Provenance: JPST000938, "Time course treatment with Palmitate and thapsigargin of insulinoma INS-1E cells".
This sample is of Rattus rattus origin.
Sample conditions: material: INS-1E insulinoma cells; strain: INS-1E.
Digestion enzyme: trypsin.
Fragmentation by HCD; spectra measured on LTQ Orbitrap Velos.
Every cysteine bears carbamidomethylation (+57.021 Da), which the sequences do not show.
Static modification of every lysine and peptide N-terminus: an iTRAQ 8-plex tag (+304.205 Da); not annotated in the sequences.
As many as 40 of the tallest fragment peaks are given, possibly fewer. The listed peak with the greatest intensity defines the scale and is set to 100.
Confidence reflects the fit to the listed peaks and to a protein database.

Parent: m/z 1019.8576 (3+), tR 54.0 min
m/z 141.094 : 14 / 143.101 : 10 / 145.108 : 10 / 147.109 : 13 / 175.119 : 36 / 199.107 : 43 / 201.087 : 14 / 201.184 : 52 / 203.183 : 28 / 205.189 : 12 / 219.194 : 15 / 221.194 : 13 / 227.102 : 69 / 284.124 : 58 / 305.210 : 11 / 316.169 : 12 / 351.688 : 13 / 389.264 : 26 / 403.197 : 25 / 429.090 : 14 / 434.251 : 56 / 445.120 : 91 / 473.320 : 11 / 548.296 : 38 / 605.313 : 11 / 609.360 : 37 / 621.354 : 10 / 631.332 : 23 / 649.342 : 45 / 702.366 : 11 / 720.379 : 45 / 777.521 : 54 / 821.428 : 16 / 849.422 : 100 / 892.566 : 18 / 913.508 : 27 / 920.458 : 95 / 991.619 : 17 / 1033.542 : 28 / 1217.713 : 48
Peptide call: ENTAEALPEGFFDDPEVDAKVR
Match probability: 99%
Mods: only the fixed ones | Elemental formula: C121[13C]14H209N33[15N]2O45 | Precursor error: -1.4 ppm | Explained intensity: 69% | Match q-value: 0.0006 | Residues the ladder does not order: P8-D14, P15-E16, V17-D18, A19-V21
Ion assignments:
m/z 141.094 : 14 = none / 143.101 : 10 = none / 145.108 : 10 = none / 147.109 : 13 = none / 175.119 : 36 = y1 / 199.107 : 43 = int. PE-CO / 201.087 : 14 = int. AE / 201.184 : 52 = none / 203.183 : 28 = none / 205.189 : 12 = none / 219.194 : 15 = none / 221.194 : 13 = none / 227.102 : 69 = int. PE / 284.124 : 58 = int. PEG / 305.210 : 11 = tag ion / 316.169 : 12 = none / 351.688 : 13 = none / 389.264 : 26 = y4++ / 403.197 : 25 = none / 429.090 : 14 = none / 434.251 : 56 = b1 / 445.120 : 91 = none / 473.320 : 11 = none / 548.296 : 38 = b2 / 605.313 : 11 = none / 609.360 : 37 = y8++ / 621.354 : 10 = a3 / 631.332 : 23 = b3-H2O / 649.342 : 45 = b3 / 702.366 : 11 = b4-H2O / 720.379 : 45 = b4 / 777.521 : 54 = y4 / 821.428 : 16 = a5 / 849.422 : 100 = b5 / 892.566 : 18 = none / 913.508 : 27 = none / 920.458 : 95 = b6 / 991.619 : 17 = y6 / 1033.542 : 28 = b7 / 1217.713 : 48 = y8